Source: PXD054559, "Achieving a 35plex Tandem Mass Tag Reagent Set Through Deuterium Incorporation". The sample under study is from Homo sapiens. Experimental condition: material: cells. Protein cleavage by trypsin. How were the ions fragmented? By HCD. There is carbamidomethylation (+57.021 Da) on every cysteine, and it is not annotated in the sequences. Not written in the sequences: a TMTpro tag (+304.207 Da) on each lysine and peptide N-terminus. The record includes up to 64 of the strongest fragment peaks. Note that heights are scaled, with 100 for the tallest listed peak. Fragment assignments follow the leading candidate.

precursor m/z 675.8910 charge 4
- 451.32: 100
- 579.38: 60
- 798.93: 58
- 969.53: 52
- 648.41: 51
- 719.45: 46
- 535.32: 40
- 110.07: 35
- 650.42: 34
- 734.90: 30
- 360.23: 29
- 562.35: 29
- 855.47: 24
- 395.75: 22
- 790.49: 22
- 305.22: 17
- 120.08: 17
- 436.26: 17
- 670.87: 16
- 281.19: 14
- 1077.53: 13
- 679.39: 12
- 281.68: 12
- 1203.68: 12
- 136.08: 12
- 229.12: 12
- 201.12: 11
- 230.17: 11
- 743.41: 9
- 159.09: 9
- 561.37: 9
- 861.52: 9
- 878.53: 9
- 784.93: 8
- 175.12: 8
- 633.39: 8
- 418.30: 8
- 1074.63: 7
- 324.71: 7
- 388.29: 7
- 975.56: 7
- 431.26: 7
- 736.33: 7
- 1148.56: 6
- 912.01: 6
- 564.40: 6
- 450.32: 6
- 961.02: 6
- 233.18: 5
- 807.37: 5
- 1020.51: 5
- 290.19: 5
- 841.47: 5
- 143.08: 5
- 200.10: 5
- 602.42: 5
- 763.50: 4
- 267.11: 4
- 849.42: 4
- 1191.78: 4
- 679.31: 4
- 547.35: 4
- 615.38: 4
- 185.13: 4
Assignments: 110.07 -> imm. H, 143.08 -> internal AA, 185.13 -> internal LA, 200.10 -> internal AQ, 201.12 -> internal VE-CO, 229.12 -> internal VE, 267.11 -> internal EH, 281.68 -> y2-NH3++, 290.19 -> y2++, 305.22 -> tag ion, 436.26 -> b1, 451.32 -> y1, 535.32 -> b2, 561.37 -> y2-H2O, 562.35 -> y2-NH3, 579.38 -> y2, 633.39 -> y3-NH3, 648.41 -> b3, 650.42 -> y3, 670.87 -> b11++, 719.45 -> b4, 734.90 -> b12++, 763.50 -> y4, 790.49 -> b5, 798.93 -> b13++, 855.47 -> b14++, 861.52 -> b6, 878.53 -> y5, 912.01 -> b15++, 961.02 -> b16-NH3++, 969.53 -> b16++, 975.56 -> b8, 1074.63 -> b9, 1203.68 -> b10
Peptide call: MVLAAAGGVEHQQLLDLAQK 99%
Mods: only the fixed ones | Elemental formula: C107[13C]14H204N28[15N]4O34S | Monoisotopic mass: 2699.5290 Da | Precursor error: +2.2 ppm | Share of listed intensity explained: 74% | Cleavages seen: 18 of 19 | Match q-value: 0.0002 | Source protein: Cytochrome b-c1 complex subunit 1, mitochondrial (UQCRC1, P31930) | Protein's organism: Homo sapiens | Measured neutral mass: 2699.535 Da | Residues whose order the peaks leave open: none